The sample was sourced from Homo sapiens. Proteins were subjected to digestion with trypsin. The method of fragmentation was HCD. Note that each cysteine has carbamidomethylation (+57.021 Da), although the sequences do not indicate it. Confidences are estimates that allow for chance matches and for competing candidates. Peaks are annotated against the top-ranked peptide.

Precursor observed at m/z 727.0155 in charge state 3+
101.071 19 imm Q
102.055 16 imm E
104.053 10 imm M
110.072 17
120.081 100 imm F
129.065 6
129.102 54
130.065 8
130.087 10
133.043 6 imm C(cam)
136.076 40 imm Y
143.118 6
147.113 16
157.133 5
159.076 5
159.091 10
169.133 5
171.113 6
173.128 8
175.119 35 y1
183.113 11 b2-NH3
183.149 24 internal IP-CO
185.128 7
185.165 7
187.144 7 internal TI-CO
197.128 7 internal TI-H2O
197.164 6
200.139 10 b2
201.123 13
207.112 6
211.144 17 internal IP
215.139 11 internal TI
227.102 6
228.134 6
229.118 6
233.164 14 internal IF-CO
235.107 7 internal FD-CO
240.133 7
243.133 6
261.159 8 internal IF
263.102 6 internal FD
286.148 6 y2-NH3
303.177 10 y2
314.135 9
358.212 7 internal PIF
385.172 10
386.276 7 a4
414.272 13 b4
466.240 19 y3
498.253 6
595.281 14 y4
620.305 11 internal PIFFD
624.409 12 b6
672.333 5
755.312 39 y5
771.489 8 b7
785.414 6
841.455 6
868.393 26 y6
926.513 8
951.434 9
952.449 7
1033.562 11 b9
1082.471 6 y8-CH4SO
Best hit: KATIPIFFDM[+15.9949]MLCEYQR
Probability correct: 50%
Other candidates: KATIPIFFDMM[+15.9949]LCEYQR [45%]
Source protein: Dedicator of cytokinesis protein 2 (DOCK2, Q92608)
Position in protein: 1105-1121
Protein's organism: Homo sapiens
Precursor neutral mass: 2178.025 Da